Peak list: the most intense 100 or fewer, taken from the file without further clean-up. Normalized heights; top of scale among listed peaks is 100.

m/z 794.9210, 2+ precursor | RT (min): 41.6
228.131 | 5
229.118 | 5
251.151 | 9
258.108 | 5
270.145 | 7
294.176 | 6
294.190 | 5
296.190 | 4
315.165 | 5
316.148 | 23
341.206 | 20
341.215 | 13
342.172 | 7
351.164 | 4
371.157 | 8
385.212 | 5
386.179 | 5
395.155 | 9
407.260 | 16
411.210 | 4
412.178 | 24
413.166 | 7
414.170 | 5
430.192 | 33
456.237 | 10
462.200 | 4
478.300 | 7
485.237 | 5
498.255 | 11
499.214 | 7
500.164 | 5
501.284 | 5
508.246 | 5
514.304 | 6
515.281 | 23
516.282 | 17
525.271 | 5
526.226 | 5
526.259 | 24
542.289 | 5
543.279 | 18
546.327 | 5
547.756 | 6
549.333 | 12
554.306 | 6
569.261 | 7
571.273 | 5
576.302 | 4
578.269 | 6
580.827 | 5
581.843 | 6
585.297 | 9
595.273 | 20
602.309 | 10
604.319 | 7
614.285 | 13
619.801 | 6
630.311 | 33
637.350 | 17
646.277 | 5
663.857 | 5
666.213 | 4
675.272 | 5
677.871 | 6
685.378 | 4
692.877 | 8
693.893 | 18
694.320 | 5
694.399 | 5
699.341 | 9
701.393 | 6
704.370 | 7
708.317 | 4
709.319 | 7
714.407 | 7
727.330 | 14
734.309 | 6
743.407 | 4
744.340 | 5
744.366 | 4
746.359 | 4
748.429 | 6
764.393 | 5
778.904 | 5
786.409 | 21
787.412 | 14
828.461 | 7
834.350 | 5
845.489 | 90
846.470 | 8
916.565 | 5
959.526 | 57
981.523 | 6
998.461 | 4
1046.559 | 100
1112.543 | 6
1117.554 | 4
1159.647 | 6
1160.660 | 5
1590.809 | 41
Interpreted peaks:
y2 +FK: 294.176
y3 +L: 407.260
y4 +A: 478.300
y5 +A: 549.333
y7 +AQ: 748.429
y8 +P: 845.489
y9 +N: 959.526
y10 +S: 1046.559
y11 +L: 1159.647
y12^2 +N: 637.350
y13^2 +L: 693.893
b3 +SDL: 316.148
b4 +N: 430.192
b5 +L: 543.279
b6 +S: 630.311
b7 +N: 744.340
y8-NH3: 828.461
y10-NH3^2: 515.281
y13-NH3^2: 685.378
b4-H2O: 412.178
b4-NH3: 413.166
b5-H2O: 525.271
b5-NH3: 526.259
b7-NH3: 727.330
a6: 602.309
precursor-NH3^2: 786.409
internal LN: 228.131
internal DL: 229.118
internal NLS: 315.165
internal LNL: 341.215
y13^2 13C: 694.399
Likeliest peptide: SDLNLSNPAQAALFK
ID confidence: very strong, 99%
Mods: none
Calculated mass: 1587.8257 Da
Matched intensity: 55%
Bonds covered: 11 of 14
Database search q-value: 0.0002
Organism: Caulobacter vibrioides
Specificity: one end was not made by the enzyme

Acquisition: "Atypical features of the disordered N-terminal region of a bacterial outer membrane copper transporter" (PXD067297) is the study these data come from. Sample species: Caulobacter vibrioides NA1000. The enzyme used for digestion was trypsin. Instrument for these spectra: timsTOF Pro.